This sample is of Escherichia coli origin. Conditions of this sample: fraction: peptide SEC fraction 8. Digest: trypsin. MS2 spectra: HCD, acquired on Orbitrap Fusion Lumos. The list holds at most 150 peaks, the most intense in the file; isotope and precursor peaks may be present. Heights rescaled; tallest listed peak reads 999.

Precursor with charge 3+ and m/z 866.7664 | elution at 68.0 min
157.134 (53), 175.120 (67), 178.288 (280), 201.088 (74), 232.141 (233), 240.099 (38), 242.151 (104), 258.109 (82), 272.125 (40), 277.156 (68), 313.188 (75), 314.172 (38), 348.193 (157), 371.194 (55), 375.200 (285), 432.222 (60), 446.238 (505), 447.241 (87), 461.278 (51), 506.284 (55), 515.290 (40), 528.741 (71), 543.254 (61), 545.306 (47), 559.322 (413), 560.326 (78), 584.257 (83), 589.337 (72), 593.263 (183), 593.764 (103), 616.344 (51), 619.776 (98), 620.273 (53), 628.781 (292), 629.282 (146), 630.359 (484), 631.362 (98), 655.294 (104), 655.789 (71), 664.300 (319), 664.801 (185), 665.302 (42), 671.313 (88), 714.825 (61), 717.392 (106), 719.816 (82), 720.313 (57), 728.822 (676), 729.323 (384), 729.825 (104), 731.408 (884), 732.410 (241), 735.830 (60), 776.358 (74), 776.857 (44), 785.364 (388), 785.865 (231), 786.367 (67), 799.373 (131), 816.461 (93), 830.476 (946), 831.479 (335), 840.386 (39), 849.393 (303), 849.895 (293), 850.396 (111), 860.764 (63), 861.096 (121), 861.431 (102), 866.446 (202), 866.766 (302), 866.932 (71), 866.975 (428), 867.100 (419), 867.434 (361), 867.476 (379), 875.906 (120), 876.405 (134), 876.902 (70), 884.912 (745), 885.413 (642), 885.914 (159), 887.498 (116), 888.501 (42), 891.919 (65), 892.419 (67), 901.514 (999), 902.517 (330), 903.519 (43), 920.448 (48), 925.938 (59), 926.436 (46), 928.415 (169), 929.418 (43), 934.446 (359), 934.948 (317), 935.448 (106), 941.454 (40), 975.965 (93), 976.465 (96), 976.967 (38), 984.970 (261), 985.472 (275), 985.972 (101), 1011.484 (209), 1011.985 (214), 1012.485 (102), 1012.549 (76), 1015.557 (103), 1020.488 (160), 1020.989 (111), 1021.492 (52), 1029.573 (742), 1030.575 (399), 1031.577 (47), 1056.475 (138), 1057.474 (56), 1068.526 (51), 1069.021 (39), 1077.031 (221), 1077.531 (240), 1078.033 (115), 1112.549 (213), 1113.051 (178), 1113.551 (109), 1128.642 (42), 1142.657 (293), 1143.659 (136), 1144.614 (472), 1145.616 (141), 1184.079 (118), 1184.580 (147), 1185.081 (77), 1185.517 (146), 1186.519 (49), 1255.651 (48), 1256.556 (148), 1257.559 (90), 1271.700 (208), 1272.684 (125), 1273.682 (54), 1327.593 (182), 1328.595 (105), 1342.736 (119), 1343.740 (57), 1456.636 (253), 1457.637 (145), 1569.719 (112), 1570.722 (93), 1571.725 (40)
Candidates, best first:
- ERQEQQEQEAAELQAVTAIAE[+14.0157]GR (90%)
Modified residues: methylation on E21; Monoisotopic mass: 2597.2681 Da; Backbone bonds with an ion: 19 of 22; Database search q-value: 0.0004; Source protein: DNA-directed RNA polymerase subunit omega (rpoZ, P0A802); Position in protein: 68-90; Protein's organism: Escherichia coli
What each peak is:
901.514 → y9
830.476 → y8
731.408 → y7
884.912 → b15++
1029.573 → y10
728.822 → b12++
885.413 → b15++ isotope
446.238 → y4
630.359 → y6
867.100 → precursor+++ isotope
559.322 → y5
1030.575 → y10 isotope
785.364 → b13++
729.323 → b12++ isotope
867.434 → precursor+++ 2nd isotope
934.446 → b16++
831.479 → y8 isotope
902.517 → y9 isotope
664.300 → b11++
934.948 → b16++ isotope
849.393 → b14++
866.766 → precursor+++
849.895 → b14++ isotope
1142.657 → y11
628.781 → b10++
375.200 → y3
985.472 → b17++ isotope
984.970 → b17++
1456.636 → b12
732.410 → y7 isotope
1077.531 → b19++ isotope
232.141 → y2
785.865 → b13++ isotope
1077.031 → b19++
1011.985 → b18-H2O++ isotope
1112.549 → b20++
1011.484 → b18-H2O++
1271.700 → y12
664.801 → b11++ isotope
593.263 → b9++
1327.593 → b11
1113.051 → b20++ isotope
928.415 → b7
1020.488 → b18++
885.914 → b15++ 2nd isotope
1256.556 → b10
1184.580 → b21++ isotope
1185.517 → b9
629.282 → b10++ isotope
1457.637 → b12 isotope
1056.475 → b8
1143.659 → y11 isotope
876.405 → b15-H2O++ isotope
799.373 → b6
861.096 → precursor-NH3+++
875.906 → b15-H2O++
1342.736 → y13
1184.079 → b21++
1078.033 → b19++ 2nd isotope
1569.719 → b13
850.396 → b14++ 2nd isotope
1020.989 → b18++ isotope
1113.551 → b20++ 2nd isotope
935.448 → b16++ 2nd isotope
1328.595 → b11 isotope
242.151 → LQ internal
729.825 → b12++ 2nd isotope
655.294 → b11-H2O++
593.764 → b9++ isotope
1012.485 → b18-H2O++ 2nd isotope
861.431 → precursor-NH3+++ isotope
985.972 → b17++ 2nd isotope
631.362 → y6 isotope
619.776 → b10-H2O++
976.465 → b17-H2O++ isotope
1570.722 → b13 isotope
975.965 → b17-H2O++
1257.559 → b10 isotope
671.313 → b5
447.241 → y4 isotope
584.257 → b9-H2O++
258.109 → QE internal
719.816 → b12-H2O++
560.326 → y5 isotope
1185.081 → b21++ 2nd isotope
1012.549 → y10-NH3
313.188 → LQA internal
776.358 → b13-H2O++
201.088 → EA internal
528.741 → b8++
876.902 → b15-H2O++ 2nd isotope
786.367 → b13++ 2nd isotope
175.120 → y1
860.764 → precursor-H2O+++
543.254 → b4
925.938 → b16-NH3++
1343.740 → y13 isotope
720.313 → b12-H2O++ isotope
1057.474 → b8 isotope
506.284 → y10-H2O++
371.194 → ELQ internal
620.273 → b10-H2O++ isotope
1021.492 → b18++ 2nd isotope
1068.526 → b19-NH3++
1186.519 → b9 isotope
1031.577 → y10 2nd isotope
926.436 → b16-NH3++ isotope
776.857 → b13-H2O++ isotope
903.519 → y9 2nd isotope
929.418 → b7 isotope
665.302 → b11++ 2nd isotope
1571.725 → b13 2nd isotope
515.290 → y10++
272.125 → EAA internal
1069.021 → b19-NH3++ isotope
840.386 → b14-H2O++
240.099 → QE-H2O internal
314.172 → AEL internal
976.967 → b17-H2O++ 2nd isotope